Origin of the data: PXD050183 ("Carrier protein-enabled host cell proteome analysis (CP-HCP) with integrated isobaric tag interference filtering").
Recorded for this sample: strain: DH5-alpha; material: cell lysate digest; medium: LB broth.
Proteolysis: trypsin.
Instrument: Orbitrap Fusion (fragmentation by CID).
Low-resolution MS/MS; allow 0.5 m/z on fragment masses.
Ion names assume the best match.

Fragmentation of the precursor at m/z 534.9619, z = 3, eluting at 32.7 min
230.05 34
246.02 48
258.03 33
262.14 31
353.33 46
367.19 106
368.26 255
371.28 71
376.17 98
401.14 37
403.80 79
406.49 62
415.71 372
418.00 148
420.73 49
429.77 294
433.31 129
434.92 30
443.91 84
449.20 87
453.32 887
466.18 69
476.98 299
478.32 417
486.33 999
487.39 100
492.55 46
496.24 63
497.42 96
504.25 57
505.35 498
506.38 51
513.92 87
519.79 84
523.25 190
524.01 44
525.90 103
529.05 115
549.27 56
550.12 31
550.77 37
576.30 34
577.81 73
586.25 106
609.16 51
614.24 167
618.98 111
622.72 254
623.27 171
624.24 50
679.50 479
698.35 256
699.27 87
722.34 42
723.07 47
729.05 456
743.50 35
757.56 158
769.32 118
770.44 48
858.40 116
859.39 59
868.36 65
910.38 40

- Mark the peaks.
  246.02 (y3) | 496.24 (y5) | 769.32 (y7) | 868.36 (y8) | 434.92 (y8 2+) | 618.98 (y12 2+) | 367.19 (b1) | 466.18 (b2) | 523.25 (b3) | 262.14 (b3 2+) | 368.26 (b5 2+) | 418.00 (b6 2+) | 622.72 (b9 2+) | 415.71 (b9 3+) | 679.50 (b10 2+) | 453.32 (b10 3+) | 729.05 (b11 2+) | 486.33 (b11 3+) | 757.56 (b12 2+) | 478.32 (y5-H2O) | 505.35 (b12 3+ or b3-H2O) | 529.05 (p-H2O 3+) | 770.44 (y7 isotope)

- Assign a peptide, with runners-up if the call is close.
  (tmt)-HVGPDVC(cam)LHLVGA
How sure: 0.99

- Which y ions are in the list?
  y3, y5, y7, y8 and y12.

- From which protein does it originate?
  Riboflavin biosynthesis protein RibD (ribD, P25539), residues 355 to 367.